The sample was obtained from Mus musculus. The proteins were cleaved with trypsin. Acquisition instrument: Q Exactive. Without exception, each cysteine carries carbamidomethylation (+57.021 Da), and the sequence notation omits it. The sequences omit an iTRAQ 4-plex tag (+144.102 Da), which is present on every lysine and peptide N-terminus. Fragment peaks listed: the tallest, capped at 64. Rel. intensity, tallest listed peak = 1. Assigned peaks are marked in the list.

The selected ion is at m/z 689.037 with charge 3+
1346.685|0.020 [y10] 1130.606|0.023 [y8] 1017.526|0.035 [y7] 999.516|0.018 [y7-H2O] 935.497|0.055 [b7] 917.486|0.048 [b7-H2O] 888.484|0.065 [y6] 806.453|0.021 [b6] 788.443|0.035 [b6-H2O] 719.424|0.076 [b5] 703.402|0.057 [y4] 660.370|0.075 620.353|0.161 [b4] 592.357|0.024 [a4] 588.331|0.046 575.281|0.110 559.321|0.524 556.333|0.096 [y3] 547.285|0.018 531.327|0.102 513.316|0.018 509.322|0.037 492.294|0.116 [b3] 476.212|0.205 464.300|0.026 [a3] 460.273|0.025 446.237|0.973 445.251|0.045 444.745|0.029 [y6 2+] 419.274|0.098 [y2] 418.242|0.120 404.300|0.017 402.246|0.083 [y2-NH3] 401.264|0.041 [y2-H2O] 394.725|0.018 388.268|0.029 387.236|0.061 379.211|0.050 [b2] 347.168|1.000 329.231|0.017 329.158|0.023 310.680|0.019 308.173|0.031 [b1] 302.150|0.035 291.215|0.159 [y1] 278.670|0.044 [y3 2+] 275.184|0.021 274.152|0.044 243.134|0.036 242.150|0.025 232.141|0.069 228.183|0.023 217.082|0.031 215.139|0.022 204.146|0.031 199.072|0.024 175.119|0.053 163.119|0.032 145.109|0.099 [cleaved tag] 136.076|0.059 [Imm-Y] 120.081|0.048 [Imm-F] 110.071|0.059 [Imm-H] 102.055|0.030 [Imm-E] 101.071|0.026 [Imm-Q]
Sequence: YALQVSELEGQFHQK - very high
Formula: C88[13C]6H145N23[15N]2O27 | Theoretical neutral mass: 2064.0884 Da | Cleavages seen: 13 of 14 | Protein: Basal body-orientation factor 1 (Bbof1, Q3V079) | Organism: Mus musculus | Neutral mass: 2064.089 Da